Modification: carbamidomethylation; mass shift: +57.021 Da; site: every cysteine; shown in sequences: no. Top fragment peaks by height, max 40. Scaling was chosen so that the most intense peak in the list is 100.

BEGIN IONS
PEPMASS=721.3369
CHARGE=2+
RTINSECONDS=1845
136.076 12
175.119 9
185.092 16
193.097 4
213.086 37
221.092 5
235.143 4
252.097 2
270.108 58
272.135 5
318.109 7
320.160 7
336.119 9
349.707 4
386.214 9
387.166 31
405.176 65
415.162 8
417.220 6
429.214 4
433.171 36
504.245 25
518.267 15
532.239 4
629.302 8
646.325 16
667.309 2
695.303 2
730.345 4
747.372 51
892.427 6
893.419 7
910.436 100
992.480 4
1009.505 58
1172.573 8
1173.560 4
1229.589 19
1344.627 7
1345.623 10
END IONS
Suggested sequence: PDGYVYTQTQNR, 0.99
PTMs: none; Calculated mass: 1440.6634 Da; Taxon: Homo sapiens
Matched peaks: 136.076 [immonium Y], 175.119 [y1], 185.092 [a2], 193.097 [GY-CO internal], 213.086 [b2], 221.092 [GY internal], 252.097 [b3-H2O], 270.108 [b3], 272.135 [y2-NH3], 320.160 [GYV internal], 336.119 [DGY internal], 405.176 [a4], 415.162 [b4-H2O], 417.220 [y3], 433.171 [b4], 504.245 [a5], 518.267 [y4], 532.239 [b5], 629.302 [y5-NH3], 646.325 [y5], 667.309 [a6], 695.303 [b6], 730.345 [y6-NH3], 747.372 [y6], 892.427 [y7-H2O], 910.436 [y7], 992.480 [y8-NH3], 1009.505 [y8], 1172.573 [y9], 1229.589 [y10], 1344.627 [y11], 1345.623 [y11 iso1]

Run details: Sample source (organism): Homo sapiens. How were the ions fragmented? By HCD.